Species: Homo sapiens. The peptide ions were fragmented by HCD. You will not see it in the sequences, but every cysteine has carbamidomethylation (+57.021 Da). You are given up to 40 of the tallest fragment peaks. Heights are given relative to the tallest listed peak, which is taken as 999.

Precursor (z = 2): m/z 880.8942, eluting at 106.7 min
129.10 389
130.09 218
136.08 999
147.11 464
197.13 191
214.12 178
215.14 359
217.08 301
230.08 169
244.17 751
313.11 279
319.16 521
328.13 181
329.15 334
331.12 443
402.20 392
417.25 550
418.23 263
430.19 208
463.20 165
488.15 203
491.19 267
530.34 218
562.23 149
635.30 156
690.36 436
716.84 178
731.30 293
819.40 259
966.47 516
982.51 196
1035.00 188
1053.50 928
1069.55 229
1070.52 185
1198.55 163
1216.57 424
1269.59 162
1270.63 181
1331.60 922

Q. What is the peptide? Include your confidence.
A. TDGGVDYSFECIGNVK [very strong, 99%]

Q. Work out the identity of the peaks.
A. 136.08 (immonium Y); 1053.50 (y9); 1331.60 (y11); 417.25 (y4); 966.47 (y8); 147.11 (y1); 331.12 (b4); 690.36 (y6); 1216.57 (y10); 402.20 (a5); 129.10 (y1-18); 329.15 (internal-DGGV); 217.08 (b2); 313.11 (b4-18); 819.40 (y7); 130.09 (y1-17); 530.34 (y5); 430.19 (b5); 214.12 (internal-NV); 230.08 (internal-DGG); 1198.55 (y10-18)

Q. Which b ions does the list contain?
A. b2, b4 and b5.

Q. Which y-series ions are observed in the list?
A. y1, y4, y5, y6, y7, y8, y9, y10 and y11.

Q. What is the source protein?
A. Alcohol dehydrogenase class-3 (ADH5, P11766), residues 258 to 273.